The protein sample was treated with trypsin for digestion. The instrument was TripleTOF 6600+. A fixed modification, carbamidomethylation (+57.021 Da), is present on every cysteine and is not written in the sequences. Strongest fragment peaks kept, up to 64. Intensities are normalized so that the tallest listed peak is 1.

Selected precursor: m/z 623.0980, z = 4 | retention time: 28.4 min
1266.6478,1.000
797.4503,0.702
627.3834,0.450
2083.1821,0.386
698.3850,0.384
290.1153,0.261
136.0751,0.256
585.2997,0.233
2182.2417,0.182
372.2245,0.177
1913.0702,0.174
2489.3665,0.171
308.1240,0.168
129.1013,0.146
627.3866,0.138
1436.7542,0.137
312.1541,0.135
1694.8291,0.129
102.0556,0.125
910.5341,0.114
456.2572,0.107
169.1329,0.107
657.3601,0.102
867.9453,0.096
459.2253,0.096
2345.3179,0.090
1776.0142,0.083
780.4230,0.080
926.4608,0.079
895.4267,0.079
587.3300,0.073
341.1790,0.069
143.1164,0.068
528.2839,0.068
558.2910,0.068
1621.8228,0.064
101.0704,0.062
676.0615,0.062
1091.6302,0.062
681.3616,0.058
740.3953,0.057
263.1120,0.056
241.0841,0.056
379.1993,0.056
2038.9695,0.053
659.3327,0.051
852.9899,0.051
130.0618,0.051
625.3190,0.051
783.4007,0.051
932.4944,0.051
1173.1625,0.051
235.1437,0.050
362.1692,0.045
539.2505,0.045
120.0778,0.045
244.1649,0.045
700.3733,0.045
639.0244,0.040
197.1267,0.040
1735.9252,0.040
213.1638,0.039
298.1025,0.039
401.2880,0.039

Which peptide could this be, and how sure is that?
GSYVGIHATGFRDFLLKPELLR
Certainty: firm, 99%

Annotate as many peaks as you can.
102.0556 = E immonium; 136.0751 = Y immonium; 290.1153 = b3-H2O; 308.1240 = b3; 401.2880 = y3; 627.3834 = y5; 676.0615 = y17 3+; 852.9899 = y14 2+; 867.9453 = b16 2+; 1091.6302 = y19 2+; 1173.1625 = y20 2+; 1621.8228 = b15; 1776.0142 = y15; 1913.0702 = y16; 2083.1821 = y18; 2182.2417 = y19; 2345.3179 = y20; 2489.3665 = prec